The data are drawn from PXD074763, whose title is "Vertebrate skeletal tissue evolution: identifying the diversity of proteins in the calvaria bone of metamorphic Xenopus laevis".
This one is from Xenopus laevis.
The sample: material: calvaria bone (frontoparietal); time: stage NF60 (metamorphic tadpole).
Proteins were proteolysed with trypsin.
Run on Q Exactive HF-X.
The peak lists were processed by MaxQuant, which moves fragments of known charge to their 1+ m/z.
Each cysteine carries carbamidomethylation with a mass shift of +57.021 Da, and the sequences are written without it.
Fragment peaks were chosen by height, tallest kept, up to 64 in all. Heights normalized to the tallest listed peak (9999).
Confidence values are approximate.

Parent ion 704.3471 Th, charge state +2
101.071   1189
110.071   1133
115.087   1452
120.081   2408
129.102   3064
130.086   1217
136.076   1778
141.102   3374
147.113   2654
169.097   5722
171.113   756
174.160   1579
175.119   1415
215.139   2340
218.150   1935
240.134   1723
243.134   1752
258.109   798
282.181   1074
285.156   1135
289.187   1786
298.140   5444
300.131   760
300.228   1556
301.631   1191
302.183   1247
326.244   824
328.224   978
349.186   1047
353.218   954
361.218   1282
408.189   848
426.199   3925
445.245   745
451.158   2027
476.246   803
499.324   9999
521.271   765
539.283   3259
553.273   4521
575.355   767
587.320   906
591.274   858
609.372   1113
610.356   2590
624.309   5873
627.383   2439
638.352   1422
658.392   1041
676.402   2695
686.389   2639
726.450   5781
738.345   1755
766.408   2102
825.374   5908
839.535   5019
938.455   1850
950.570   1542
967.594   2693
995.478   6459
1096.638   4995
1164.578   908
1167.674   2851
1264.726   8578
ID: LGNQGLSFDDSVR (99%)
Modified residues: none
Calculated mass: 1406.6790 Da
Intensity explained: 20%
Bonds covered: 10 of 12
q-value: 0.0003
Observed mass: 1406.680 Da
Explained peaks: 175.119 = y1; 361.218 = y3; 476.246 = y4; 591.274 = y5; 738.345 = y6; 825.374 = y7; 938.455 = y8; 995.478 = y9; 171.113 = b2; 285.156 = b3; 553.273 = y10-H2O 2+; 101.071 = imm(Q); 120.081 = imm(F)